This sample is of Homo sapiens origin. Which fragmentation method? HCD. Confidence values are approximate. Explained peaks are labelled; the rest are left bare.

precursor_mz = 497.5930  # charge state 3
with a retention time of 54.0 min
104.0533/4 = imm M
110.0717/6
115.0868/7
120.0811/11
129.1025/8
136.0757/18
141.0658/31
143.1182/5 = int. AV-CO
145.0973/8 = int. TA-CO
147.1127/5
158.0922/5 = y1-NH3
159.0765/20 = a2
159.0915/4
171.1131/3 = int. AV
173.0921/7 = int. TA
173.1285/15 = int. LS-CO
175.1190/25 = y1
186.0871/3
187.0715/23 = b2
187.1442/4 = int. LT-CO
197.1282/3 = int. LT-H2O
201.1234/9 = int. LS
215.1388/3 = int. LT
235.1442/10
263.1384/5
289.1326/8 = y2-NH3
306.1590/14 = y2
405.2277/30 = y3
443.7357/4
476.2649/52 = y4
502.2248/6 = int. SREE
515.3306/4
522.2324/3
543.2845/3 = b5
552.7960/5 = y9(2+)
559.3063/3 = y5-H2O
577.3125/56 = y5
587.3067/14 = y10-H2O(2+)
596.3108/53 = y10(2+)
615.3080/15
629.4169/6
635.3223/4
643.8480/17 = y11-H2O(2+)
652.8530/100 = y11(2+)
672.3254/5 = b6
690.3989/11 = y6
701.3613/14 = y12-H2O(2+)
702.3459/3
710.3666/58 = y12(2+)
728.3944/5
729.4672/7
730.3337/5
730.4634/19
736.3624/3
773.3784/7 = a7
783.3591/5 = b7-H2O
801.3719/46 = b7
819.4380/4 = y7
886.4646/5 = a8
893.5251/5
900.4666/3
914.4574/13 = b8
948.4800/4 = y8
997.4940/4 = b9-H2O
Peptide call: ADLSREELTAVMR [0.99]
Elemental formula: C61H107N19O22S | Theoretical neutral mass: 1489.7559 Da | Matched intensity: 77% | Cleavages seen: 12 of 12 | Measured neutral mass: 1489.757 Da | Stretches of unproven order: none